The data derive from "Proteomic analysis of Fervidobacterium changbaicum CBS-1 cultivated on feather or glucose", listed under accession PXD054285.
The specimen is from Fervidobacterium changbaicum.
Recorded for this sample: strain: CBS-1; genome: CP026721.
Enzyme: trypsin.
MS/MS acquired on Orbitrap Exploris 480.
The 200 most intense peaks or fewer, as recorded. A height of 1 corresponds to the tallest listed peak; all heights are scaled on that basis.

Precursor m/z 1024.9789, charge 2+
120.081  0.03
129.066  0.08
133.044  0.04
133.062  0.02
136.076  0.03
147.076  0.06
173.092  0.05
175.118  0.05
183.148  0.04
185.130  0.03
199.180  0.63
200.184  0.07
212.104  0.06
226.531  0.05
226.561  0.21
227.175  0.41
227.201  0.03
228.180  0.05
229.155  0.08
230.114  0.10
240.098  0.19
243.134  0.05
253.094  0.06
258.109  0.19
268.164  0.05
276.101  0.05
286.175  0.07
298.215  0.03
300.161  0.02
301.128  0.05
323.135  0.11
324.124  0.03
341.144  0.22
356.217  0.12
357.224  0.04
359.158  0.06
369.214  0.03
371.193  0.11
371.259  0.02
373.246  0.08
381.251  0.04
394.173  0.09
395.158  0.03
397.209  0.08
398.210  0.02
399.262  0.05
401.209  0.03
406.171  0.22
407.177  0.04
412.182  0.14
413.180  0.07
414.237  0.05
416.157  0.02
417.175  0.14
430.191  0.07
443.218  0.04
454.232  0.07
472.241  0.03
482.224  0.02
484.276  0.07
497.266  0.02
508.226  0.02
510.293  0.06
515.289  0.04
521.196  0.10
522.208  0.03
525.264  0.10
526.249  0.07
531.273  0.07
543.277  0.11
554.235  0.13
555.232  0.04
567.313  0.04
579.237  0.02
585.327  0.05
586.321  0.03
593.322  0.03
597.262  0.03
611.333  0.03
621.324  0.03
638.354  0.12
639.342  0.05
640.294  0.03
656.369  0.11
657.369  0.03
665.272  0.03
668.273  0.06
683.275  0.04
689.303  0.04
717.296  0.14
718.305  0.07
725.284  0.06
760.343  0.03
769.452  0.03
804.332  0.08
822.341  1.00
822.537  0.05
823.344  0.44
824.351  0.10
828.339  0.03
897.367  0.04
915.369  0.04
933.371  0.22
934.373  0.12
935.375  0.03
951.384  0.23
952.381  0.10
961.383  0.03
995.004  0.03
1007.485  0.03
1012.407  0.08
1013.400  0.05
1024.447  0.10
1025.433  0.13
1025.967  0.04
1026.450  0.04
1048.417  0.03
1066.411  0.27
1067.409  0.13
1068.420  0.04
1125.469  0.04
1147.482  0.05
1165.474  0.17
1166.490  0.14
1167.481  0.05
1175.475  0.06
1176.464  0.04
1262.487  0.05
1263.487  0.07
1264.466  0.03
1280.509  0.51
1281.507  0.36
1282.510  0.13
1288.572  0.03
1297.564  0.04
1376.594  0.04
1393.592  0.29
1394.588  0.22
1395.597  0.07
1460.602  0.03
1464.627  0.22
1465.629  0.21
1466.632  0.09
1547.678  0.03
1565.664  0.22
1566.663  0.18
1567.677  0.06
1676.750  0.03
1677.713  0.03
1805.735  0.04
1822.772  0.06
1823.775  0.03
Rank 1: LIEQTAIDVDEPGFDHYS - 0.99
Modified residues: none; Elemental formula: C91H133N21O33; Monoisotopic mass: 2047.9375 Da; Precursor error: +2.8 ppm; Explained intensity: 72%; Bonds covered: 14 of 17; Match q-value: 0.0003; Species: Fervidobacterium changbaicum; Precursor neutral mass: 2047.943 Da
Identified fragments:
120.081: F immonium
136.076: Y immonium
173.092: internal TA
185.130: internal AI
199.180: a2
200.184: a2 M+1
212.104: internal QT-H2O
227.175: b2
228.180: b2 M+1
230.114: internal QT
240.098: internal EQ-H2O
243.134: internal IE
253.094: internal DH
258.109: internal EQ
268.164: internal TAI-H2O
286.175: internal TAI
301.128: internal HY
341.144: internal EQT-H2O
356.217: b3
357.224: b3 M+1
359.158: internal EQT
371.193: internal IEQ
406.171: y3
407.177: y3 M+1
414.237: internal QTAI
416.157: internal DHY
417.175: internal PGFD
430.191: internal EQTA
472.241: internal IEQT
484.276: b4
521.196: y4
554.235: internal PGFDH
567.313: b5-H2O
585.327: b5
638.354: b6-H2O
639.342: b6-NH3
656.369: b6
657.369: b6 M+1
668.273: y5
717.296: internal PGFDHY
718.305: internal PGFDHY M+1
725.284: y6
769.452: b7
804.332: y7-H2O
822.341: y7
823.344: y7 M+1
824.351: y7 M+2
933.371: y8-H2O
934.373: y8-H2O M+1
935.375: y8-H2O M+2
951.384: y8
952.381: y8 M+1
1066.411: y9
1067.409: y9 M+1
1068.420: y9 M+2
1147.482: y10-H2O
1165.474: y10
1262.487: y11-H2O
1263.487: y11-H2O M+1
1280.509: y11
1281.507: y11 M+1
1282.510: y11 M+2
1393.592: y12
1394.588: y12 M+1
1395.597: y12 M+2
1464.627: y13
1465.629: y13 M+1
1466.632: y13 M+2
1547.678: y14-H2O
1565.664: y14
1566.663: y14 M+1
1567.677: y14 M+2
1805.735: y16-NH3
1822.772: y16
1823.775: y16 M+1